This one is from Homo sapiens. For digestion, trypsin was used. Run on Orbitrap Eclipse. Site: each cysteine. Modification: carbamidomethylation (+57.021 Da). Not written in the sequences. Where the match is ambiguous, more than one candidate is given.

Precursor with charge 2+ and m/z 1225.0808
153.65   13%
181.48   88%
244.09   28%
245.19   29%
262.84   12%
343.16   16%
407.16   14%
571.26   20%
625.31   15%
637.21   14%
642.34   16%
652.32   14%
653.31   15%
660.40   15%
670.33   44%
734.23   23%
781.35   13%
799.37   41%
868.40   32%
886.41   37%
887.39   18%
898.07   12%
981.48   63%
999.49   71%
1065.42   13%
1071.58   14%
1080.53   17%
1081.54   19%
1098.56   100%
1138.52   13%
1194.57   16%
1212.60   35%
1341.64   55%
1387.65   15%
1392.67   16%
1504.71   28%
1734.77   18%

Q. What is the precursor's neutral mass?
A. 2448.147 Da, where the mass equals 2 times (m/z − 1.00728).

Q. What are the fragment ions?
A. 244.09 int NE, 245.19 y2, 407.16 int NEY, 571.26 b5, 642.34 a6, 652.32 b6-H2O, 653.31 b6-NH3, 670.33 b6, 781.35 b7-H2O, 799.37 b7, 868.40 b8-H2O, 886.41 b8, 981.48 b9-H2O, 999.49 b9, 1081.54 b10-NH3, 1098.56 b10, 1212.60 b11, 1341.64 b12, 1504.71 b13, 1734.77 b15

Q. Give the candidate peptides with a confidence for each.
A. FAHTNVESLVNEYDDNGEGIIL
Match probability: 0.99

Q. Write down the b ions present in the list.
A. b5, b6, b7, b8, b9, b10, b11, b12, b13 and b15.